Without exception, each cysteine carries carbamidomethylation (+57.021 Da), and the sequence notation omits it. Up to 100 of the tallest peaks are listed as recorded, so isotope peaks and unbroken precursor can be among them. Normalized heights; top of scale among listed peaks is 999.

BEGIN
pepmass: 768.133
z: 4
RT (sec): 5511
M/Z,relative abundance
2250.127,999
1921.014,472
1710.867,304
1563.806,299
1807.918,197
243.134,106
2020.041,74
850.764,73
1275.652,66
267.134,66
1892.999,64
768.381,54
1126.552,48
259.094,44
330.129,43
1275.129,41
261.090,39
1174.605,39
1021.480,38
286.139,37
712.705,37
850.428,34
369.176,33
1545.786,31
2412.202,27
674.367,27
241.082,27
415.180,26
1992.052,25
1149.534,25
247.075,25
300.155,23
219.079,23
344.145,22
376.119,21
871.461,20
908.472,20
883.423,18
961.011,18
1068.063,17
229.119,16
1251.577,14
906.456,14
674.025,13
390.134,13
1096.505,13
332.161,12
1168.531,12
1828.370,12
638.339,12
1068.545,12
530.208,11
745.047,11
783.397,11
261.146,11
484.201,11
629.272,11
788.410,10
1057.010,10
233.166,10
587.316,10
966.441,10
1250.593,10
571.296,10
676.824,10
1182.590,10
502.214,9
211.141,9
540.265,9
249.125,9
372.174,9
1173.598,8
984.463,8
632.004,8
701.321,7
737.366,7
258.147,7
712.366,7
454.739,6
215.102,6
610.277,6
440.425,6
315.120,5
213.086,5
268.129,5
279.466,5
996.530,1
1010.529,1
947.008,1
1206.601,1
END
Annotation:
261.146 → y2
908.472 → b8
454.739 → b8^2
1563.806 → b14
1710.867 → b15
1807.918 → b16
1921.014 → b17
961.011 → b17^2
2020.041 → b18
1010.529 → b18^2
674.025 → b18^3
1068.063 → b19^2
712.366 → b19^3
2250.127 → b20
788.410 → b21^3
1275.129 → b23^2
850.428 → b23^3
243.134 → y2-18
372.174 → y3-18
1275.652 → b11-17
638.339 → b11-17^2
1545.786 → b14-18
1173.598 → b21-17^2
1892.999 → a17
213.086 → internal PD
215.102 → internal VD
219.079 → internal DM-28
229.119 → internal VE
241.082 → internal EE-18
247.075 → internal DM
259.094 → internal EE
261.090 → internal ME
268.129 → internal EVG-18
286.139 → internal EVG
300.155 → internal DLA
330.129 → internal VDD
344.145 → internal DDL
376.119 → internal DME
390.134 → internal MEE
415.180 → internal DDLA
540.265 → internal PIVDD
850.764 → b23^3 M+1
Ranked matches:
1. HGVFVRPDRVEVGDFPIVDDLADMEEI (very likely, 90%)
Molecular formula: C136H209N35O44S
Theoretical neutral mass: 3068.4913 Da
Cleavages seen: 11 of 26
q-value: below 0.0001
Source protein: CAP-Gly domain-containing protein (SMACR_02414, A0A8S8ZE01)
Order not shown by the fragments: H1-D8, R9-D14, A22-D23, M24-E25, E26-I27

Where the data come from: Source species: Sordaria macrospora. The sample: strain: R19027 (wild type); genotype: wild type; genome: PRJNA391581; material: mycelium; time: 7 days; medium: BMM liquid medium; method: trypsin digestion, pH 8. The proteins underwent trypsin digestion.